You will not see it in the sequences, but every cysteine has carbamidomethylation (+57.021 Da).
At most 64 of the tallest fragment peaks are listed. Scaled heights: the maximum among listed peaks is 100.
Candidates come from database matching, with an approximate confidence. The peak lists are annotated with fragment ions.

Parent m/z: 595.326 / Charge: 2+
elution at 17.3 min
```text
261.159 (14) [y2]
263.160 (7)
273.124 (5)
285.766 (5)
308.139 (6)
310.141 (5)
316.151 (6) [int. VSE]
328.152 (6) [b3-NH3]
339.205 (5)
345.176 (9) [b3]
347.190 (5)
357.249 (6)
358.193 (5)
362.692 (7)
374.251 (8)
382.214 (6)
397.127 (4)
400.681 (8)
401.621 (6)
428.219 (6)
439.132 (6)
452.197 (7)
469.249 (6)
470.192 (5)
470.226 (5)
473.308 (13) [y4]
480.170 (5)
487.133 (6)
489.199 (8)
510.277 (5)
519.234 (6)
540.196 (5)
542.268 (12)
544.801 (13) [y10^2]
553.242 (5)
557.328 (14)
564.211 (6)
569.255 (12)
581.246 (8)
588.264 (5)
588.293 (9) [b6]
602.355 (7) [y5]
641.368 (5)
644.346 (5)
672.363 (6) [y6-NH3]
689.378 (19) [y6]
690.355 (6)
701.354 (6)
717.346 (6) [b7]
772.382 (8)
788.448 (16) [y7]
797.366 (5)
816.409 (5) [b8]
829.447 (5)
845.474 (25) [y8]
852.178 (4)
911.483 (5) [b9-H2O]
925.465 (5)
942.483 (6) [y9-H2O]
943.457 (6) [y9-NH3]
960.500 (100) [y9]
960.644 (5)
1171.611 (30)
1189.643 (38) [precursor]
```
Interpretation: TKDGVSEVLNK 99%
Elemental formula: C50H88N14O19; Calculated monoisotopic mass: 1188.6350 Da; Backbone bonds with an ion: 9 of 10; Source protein: Prostaglandin D2 synthase b, tandem duplicate 1 (LOC116038036, A0A8C9X7M2); Location: 131-141; Residues the ladder does not order: N10-K11

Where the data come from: The peptides result from digestion with trypsin. Spectrometer: timsTOF Pro.